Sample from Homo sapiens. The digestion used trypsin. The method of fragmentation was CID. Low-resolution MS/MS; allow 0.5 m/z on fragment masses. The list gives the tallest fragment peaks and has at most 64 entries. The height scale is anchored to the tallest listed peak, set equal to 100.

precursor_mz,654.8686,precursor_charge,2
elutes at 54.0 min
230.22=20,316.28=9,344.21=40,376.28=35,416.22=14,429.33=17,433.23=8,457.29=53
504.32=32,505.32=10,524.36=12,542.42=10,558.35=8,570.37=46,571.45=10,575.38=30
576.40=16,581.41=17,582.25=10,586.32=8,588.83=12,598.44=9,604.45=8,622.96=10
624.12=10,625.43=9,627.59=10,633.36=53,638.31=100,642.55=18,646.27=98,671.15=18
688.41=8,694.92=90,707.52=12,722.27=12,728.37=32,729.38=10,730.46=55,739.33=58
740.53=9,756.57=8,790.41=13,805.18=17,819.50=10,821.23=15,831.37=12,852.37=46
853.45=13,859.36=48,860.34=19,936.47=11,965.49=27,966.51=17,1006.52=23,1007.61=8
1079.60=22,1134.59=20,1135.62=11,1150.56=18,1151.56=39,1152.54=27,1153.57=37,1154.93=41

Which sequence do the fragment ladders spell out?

Given a precursor m/z of 654.8686 and a charge of 2+, the neutral mass equals 1307.723 Da.

The y ladder begins at 19.018 (water plus a proton) and is read from the C-terminus:
y(n) 638.31: +619.29 = a gap of unknown composition
y(n) 739.33: +101.02 = T
y(n) 852.37: +113.04 = L/I
y(n) 965.49: +113.12 = L/I
Subtracting the last y ion from MH+: 343.24 = N with the terminal +229.16

The b series goes from the N-terminus, and its starting value is a proton (1.007):
b1 344.21: +343.20 = N with the terminal +229.16
b2 457.29: +113.08 = L/I
b3 570.37: +113.08 = L/I
b5 728.37: +158.00 = a gap that may be A + S, or G + T (this step gives no order)
b6 859.36: +130.99 = M
b7 1006.52: +147.16 = F
b8 1134.59: +128.07 = Q
Between the last b ion and the whole peptide (MH+ - H2O): 156.13 = R

Given the precursor mass, the b ion at 728.37 and the y ion at 638.31 break bonds that are 56.94 apart: G

Sequence matched: (tmt)-NLITGMFQR (theoretical mass 1307.722 Da). Caveat: nothing in these steps tells L from I.

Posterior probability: 0.99
Annotation:
316.28  a1
344.21  b1
429.33  a2
433.23  y3-NH3
457.29  b2
542.42  a3
570.37  b3
571.45  b3 iso1
638.31  y5
646.27  precursor-H2O++
722.27  y6-NH3
728.37  b5
729.38  b5 iso1
739.33  y6
852.37  y7
853.45  y7 iso1
859.36  b6
860.34  b6 iso1
965.49  y8
966.51  y8 iso1
1006.52  b7
1007.61  b7 iso1
1134.59  b8
1135.62  b8 iso1